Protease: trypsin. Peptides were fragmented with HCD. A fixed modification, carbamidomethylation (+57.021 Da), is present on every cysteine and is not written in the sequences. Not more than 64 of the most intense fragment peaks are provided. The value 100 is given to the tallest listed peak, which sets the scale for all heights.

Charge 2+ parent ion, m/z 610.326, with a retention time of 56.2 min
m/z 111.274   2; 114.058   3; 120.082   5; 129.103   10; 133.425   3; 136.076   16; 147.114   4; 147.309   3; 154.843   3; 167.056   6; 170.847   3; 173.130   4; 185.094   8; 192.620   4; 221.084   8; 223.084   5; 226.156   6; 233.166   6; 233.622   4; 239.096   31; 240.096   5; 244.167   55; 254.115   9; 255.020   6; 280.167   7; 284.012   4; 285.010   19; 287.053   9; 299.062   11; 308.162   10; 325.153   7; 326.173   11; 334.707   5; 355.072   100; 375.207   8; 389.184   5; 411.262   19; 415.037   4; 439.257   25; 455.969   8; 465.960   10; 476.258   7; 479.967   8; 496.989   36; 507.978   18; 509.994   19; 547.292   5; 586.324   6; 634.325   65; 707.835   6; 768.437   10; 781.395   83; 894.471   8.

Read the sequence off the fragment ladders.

The neutral mass of the precursor (m/z 610.326, 2+) is 1218.637 Da.

In the y series, reading runs from the C-terminus and begins at water plus a proton (19.018):
y1 147.114: +128.096 = K
y2 244.167: +97.053 = P
y3 375.207: +131.040 = M
y4 476.258: +101.051 = T
y5 547.292: +71.034 = A
y6 634.325: +87.033 = S
y7 781.395: +147.070 = F
y8 894.471: +113.076 = L/I
MH+ minus the last y ion: 325.17 = residues not identified by this step

b ladder, read from the N-terminal end, beginning with a proton (1.007):
b(n) 326.173: +325.166 = residues not identified by this step
b(n) 439.257: +113.084 = L/I
b(n) 586.324: +147.067 = F

Sequence with mass gaps: [gap 325.166]LFSATMPK. I and L are not distinguished.

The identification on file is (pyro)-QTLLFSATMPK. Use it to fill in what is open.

325.166: (pyro)-QTL, 325.164 by calculation
The whole peptide comes to 1218.632 Da, against 1218.637 measured.

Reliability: very high
Fragment ions: 147.114 is y1, 244.167 is y2, 375.207 is y3, 476.258 is y4, 547.292 is y5, 634.325 is y6, 781.395 is y7, 894.471 is y8, 326.173 is b3, 439.257 is b4, 586.324 is b5, 129.103 is y1-H2O, 226.156 is y2-H2O, 308.162 is b3-H2O, 185.094 is a2, 411.262 is a4, 120.082 is imm(F)